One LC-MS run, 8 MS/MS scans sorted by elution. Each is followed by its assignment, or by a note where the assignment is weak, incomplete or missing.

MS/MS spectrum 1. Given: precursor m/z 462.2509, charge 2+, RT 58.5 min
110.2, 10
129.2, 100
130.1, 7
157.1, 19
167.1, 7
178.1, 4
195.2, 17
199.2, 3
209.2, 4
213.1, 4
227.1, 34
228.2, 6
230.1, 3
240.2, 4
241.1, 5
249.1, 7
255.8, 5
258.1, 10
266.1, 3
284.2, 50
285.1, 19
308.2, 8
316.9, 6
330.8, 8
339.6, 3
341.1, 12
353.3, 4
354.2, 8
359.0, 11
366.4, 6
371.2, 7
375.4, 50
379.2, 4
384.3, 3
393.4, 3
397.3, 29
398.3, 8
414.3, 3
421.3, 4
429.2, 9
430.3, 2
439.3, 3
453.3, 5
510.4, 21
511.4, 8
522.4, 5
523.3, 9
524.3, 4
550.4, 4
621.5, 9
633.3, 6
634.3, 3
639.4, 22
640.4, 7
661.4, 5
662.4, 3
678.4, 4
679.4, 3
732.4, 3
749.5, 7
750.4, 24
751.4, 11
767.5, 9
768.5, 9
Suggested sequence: GVQELLGHA
Conf.: near certain
Molecular formula: C40H66N12O13
Monoisotopic mass: 922.4872 Da
Precursor error: +0.0 ppm
Ion assignments: [(227.1, "y2"), (284.2, "y3"), (397.3, "y4"), (510.4, "y5"), (639.4, "y6"), (767.5, "y7"), (384.3, "y7++"), (157.1, "b2"), (285.1, "b3"), (414.3, "b4"), (209.2, "y2-H2O"), (266.1, "y3-H2O"), (621.5, "y6-H2O"), (749.5, "y7-H2O"), (750.4, "y7-NH3"), (375.4, "y7-H2O++"), (129.2, "a2"), (110.2, "imm(H)"), (398.3, "y4 iso1"), (511.4, "y5 iso1"), (751.4, "y7-NH3 iso1")]

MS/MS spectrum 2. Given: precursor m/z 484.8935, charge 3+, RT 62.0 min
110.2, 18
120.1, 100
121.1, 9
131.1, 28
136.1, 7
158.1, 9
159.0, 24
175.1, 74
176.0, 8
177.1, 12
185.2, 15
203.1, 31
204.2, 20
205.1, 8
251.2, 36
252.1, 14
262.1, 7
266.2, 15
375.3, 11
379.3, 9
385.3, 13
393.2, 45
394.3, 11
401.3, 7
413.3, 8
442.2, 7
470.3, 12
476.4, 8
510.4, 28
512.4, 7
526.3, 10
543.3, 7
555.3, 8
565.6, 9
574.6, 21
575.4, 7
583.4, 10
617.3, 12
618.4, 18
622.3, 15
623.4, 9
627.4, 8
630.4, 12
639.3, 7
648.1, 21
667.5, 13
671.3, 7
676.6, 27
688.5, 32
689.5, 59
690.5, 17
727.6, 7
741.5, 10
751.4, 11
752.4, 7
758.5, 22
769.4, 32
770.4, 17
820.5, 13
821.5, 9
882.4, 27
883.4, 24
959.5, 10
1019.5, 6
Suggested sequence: TGFGAHLFNDW(diox)R
Conf.: very likely
Molecular formula: C66H89N19O19
Monoisotopic mass: 1451.6582 Da
Precursor error: +0.3 ppm
Ion assignments: [(175.1, "y1"), (393.2, "y2"), (622.3, "y4"), (769.4, "y5"), (385.3, "y5++"), (882.4, "y6"), (1019.5, "y7"), (510.4, "y7++"), (574.6, "y9++"), (648.1, "y10++"), (676.6, "y11++"), (159.0, "b2"), (158.1, "y1-NH3"), (375.3, "y2-H2O"), (751.4, "y5-H2O"), (667.5, "y11-H2O++"), (131.1, "a2"), (110.2, "imm(H)"), (120.1, "imm(F)"), (394.3, "y2 iso1"), (770.4, "y5 iso1")]

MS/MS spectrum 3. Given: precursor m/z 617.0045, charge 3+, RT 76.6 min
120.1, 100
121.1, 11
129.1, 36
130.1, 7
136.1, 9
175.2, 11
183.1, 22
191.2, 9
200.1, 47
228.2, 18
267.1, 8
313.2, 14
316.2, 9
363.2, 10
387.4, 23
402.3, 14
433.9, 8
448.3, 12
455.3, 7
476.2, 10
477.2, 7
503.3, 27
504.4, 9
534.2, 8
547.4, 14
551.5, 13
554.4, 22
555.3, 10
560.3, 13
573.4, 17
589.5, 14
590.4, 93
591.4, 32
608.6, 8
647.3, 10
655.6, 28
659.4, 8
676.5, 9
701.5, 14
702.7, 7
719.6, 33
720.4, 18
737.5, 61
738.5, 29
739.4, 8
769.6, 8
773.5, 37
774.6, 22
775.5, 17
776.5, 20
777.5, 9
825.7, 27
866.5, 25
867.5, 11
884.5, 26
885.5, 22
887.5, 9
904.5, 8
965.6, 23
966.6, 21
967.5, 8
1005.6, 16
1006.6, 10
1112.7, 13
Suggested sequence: AQLVKPGGDVFFSTLNR
Conf.: near certain
Molecular formula: C84H133N23O24
Monoisotopic mass: 1847.9894 Da
Precursor error: +1.2 ppm
Ion assignments: [(175.2, "y1"), (402.3, "y3"), (503.3, "y4"), (590.4, "y5"), (737.5, "y6"), (884.5, "y7"), (655.6, "y12++"), (719.6, "y13++"), (825.7, "y15++"), (200.1, "b2"), (313.2, "b3"), (866.5, "b9"), (433.9, "b9++"), (965.6, "b10"), (1112.7, "b11"), (183.1, "b2-NH3"), (676.5, "b7-H2O"), (120.1, "imm(F)"), (504.4, "y4 iso1"), (591.4, "y5 iso1"), (738.5, "y6 iso1"), (867.5, "b9 iso1")]

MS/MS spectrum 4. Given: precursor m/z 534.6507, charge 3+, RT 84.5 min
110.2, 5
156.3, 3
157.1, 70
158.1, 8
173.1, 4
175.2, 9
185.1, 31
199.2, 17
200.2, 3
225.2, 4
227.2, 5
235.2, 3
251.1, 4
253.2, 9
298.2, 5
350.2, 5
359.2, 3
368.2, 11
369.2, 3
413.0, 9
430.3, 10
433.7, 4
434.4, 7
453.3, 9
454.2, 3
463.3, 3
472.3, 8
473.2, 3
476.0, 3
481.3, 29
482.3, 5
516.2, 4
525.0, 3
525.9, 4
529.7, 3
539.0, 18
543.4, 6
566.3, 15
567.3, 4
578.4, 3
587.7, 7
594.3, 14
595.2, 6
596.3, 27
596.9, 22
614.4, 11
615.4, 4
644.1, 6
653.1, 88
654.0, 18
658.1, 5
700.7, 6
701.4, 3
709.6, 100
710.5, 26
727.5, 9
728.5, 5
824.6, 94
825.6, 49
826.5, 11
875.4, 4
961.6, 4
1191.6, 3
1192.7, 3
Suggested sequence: AIIIDDHPLAIAAIR
Conf.: near certain
Molecular formula: C73H124N20O20
Monoisotopic mass: 1600.9301 Da
Precursor error: +0.1 ppm
Ion assignments: [(175.2, "y1"), (359.2, "y3"), (430.3, "y4"), (543.4, "y5"), (614.4, "y6"), (727.5, "y7"), (824.6, "y8"), (413.0, "y8++"), (961.6, "y9"), (481.3, "y9++"), (539.0, "y10++"), (1191.6, "y11"), (596.3, "y11++"), (653.1, "y12++"), (709.6, "y13++"), (185.1, "b2"), (298.2, "b3"), (875.4, "b8"), (658.1, "b13++"), (157.1, "a2 or y1-H2O"), (615.4, "y6 iso1"), (728.5, "y7 iso1"), (825.6, "y8 iso1")]

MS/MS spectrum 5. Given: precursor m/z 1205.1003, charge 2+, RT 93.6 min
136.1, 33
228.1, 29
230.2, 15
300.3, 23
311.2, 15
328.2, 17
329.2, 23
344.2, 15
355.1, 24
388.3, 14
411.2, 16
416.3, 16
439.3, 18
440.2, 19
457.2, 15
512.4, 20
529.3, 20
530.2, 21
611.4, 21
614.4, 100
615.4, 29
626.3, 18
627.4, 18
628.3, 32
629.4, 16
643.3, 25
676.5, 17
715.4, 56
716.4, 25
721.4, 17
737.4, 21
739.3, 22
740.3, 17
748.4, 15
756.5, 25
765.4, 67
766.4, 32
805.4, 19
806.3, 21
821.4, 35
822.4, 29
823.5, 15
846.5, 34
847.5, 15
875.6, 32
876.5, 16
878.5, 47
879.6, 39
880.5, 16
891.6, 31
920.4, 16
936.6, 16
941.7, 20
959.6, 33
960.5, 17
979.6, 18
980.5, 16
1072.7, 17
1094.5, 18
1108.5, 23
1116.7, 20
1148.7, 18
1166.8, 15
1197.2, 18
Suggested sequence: DALNN(deam)VHITDEQVLMTPEQLK
Conf.: toss-up
Alternative assignments: DALN(deam)NVHITDEQVLMTPEQLK (toss-up)
Ion assignments (best match): [(388.3, "y3"), (614.4, "y5"), (715.4, "y6"), (846.5, "y7"), (959.6, "y8"), (891.6, "y15++"), (300.3, "b3"), (529.3, "b5"), (628.3, "b6"), (765.4, "b7"), (878.5, "b8"), (979.6, "b9"), (1094.5, "b10"), (676.5, "b12++"), (611.4, "b6-NH3"), (748.4, "b7-NH3"), (737.4, "a7"), (615.4, "y5 iso1"), (629.4, "b6 iso1"), (716.4, "y6 iso1"), (766.4, "b7 iso1"), (847.5, "y7 iso1"), (960.5, "y8 iso1")]

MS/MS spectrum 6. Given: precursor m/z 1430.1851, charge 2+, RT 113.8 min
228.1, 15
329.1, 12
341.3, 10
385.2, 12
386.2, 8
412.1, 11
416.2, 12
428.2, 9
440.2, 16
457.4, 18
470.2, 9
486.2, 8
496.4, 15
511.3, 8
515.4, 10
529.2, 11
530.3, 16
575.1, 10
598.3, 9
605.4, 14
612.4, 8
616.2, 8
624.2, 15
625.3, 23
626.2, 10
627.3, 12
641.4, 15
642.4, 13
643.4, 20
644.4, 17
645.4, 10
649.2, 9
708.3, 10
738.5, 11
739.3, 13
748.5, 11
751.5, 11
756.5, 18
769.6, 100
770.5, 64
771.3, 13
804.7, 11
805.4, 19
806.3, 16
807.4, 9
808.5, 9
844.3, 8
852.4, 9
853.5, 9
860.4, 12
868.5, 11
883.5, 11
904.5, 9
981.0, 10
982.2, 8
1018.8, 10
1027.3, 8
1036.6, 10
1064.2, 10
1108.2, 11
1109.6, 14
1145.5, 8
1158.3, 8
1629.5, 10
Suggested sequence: VGADISVVGYDDTEDSSCYIPPLTTIK picked at isotope +1
Conf.: toss-up
Ion assignments: [(769.6, "y7"), (228.1, "b3"), (751.5, "y7-H2O"), (515.4, "a6"), (770.5, "y7 iso1")]

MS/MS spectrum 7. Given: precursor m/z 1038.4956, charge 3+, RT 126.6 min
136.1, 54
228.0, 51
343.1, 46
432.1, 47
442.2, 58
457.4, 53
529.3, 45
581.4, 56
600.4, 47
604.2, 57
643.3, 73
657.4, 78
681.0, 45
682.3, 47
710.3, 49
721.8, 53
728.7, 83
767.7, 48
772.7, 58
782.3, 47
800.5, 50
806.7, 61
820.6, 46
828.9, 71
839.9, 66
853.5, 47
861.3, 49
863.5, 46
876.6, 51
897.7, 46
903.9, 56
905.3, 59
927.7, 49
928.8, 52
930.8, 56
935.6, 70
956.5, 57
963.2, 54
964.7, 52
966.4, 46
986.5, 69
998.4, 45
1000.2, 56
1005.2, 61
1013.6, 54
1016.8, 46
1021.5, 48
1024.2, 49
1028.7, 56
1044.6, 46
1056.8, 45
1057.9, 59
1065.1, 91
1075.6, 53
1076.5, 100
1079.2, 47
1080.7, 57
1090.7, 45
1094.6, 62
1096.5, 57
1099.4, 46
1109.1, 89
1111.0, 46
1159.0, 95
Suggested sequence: no confident match

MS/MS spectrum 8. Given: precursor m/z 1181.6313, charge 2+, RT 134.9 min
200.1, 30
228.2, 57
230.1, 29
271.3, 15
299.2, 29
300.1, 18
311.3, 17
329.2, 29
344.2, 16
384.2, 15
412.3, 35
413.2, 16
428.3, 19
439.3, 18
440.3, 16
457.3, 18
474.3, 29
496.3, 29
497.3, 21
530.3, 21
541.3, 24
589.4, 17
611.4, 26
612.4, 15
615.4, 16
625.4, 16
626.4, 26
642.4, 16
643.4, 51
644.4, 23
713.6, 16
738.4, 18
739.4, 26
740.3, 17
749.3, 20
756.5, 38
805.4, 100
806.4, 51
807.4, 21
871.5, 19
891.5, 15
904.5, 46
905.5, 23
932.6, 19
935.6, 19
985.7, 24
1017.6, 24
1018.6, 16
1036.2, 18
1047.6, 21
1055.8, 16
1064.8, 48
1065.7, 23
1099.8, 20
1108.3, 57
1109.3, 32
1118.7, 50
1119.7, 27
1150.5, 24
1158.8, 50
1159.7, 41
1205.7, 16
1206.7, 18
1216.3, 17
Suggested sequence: GAAVIIESQFQVADLMVDLVSR picked at isotope +1
Conf.: likely
Ion assignments: [(474.3, "y4"), (589.4, "y5"), (932.6, "y8"), (1047.6, "y9"), (1118.7, "y10"), (200.1, "b3"), (299.2, "b4"), (412.3, "b5"), (457.3, "y4-NH3"), (271.3, "a4"), (384.2, "a5"), (626.4, "a7"), (1119.7, "y10 iso1")]

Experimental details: Enzyme used for proteolysis: trypsin. Fragmentation was carried out by HCD, with Orbitrap Fusion as the instrument. Low-resolution MS/MS; allow 0.5 m/z on fragment masses.